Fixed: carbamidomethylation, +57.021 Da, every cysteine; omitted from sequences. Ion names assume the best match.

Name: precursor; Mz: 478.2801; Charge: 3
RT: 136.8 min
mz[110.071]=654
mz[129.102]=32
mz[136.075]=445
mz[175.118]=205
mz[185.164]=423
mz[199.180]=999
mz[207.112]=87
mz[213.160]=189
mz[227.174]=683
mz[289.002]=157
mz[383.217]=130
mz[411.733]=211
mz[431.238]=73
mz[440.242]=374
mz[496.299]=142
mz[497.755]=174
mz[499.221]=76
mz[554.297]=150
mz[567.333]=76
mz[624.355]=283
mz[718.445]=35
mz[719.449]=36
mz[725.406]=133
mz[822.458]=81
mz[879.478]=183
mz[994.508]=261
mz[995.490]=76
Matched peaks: 175.12 -> y1 +R, 383.22 -> y3 +AH, 496.30 -> y4 +L, 567.33 -> y5 +A, 624.36 -> y6 +G, 725.41 -> y7 +T, 822.46 -> y8 +P, 411.73 -> y8^2, 879.48 -> y9 +G, 440.24 -> y9^2, 994.51 -> y10 +D, 497.76 -> y10^2, 554.30 -> y11^2 +L, 227.17 -> b2 +LL, 431.24 -> y9-18^2, 199.18 -> a2, 185.16 -> internal-LV-28, 213.16 -> internal-LV, 110.07 -> imm. H
Suggested sequence: LLVLDGPTGALAHR (99%)
Mods: none
Elemental formula: C64H109N19O18
Calculated monoisotopic mass: 1431.8198 Da
Explained intensity: 85%
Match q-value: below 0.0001
Taxon: Pseudomonas putida
Measured neutral mass: 1431.818 Da

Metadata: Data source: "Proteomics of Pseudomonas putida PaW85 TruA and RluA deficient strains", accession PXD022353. Species of origin: Pseudomonas putida KT2440. The sample: strain: PaW85 (KT2440 isogenic); material: whole cells; genotype: rluA deletion; medium: M9 glucose + casamino acids; time: mid-log phase. Proteins were digested with trypsin. The experiment used LTQ Orbitrap XL as its mass spectrometer.